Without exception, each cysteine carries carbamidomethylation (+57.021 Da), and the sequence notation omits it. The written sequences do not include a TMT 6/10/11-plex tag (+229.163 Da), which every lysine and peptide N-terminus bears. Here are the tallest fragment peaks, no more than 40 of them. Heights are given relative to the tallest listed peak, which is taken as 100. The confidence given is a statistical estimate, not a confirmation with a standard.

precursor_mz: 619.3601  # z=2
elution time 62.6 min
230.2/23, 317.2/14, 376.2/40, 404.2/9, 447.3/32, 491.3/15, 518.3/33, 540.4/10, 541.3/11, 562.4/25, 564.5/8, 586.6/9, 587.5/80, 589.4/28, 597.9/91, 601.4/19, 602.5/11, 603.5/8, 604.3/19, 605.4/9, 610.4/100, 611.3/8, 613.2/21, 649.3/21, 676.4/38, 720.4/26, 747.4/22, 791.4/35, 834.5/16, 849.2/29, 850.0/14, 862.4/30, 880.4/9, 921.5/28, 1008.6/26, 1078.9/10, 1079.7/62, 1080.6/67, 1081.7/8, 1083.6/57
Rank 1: SSSASAAAK, probability 0.99
PTMs: only the fixed ones
Theoretical neutral mass: 1236.7080 Da
Error: -1.9 ppm
Bonds covered: 8 of 8
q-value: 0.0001
Species: Rattus norvegicus
Measured neutral mass: 1236.706 Da
Cleavage: one end was not made by the enzyme
Ions assigned: p-H2O++ (610.4), a2 or y1 (376.2), y5 (676.4), b7 (791.4), y3 (518.3), y2 (447.3), b8 (862.4), y8 (921.5), y4 (589.4), b6 (720.4), b4 (562.4), y6 (747.4), b5 (649.3), y7 (834.5), b3 (491.3), b1 (317.2), b2 (404.2)

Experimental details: Organism(s): Rattus norvegicus. Experimental condition: strain: Han Wistar (RjHan:WI); time: 12 weeks on diet; diet: CDAA and CSAA animals mixed in one TMT plex. Digestion enzyme: trypsin. Fragmentation by CID; spectra measured on Orbitrap Fusion Lumos. Fragment masses are of low resolution, good to about 0.5 m/z.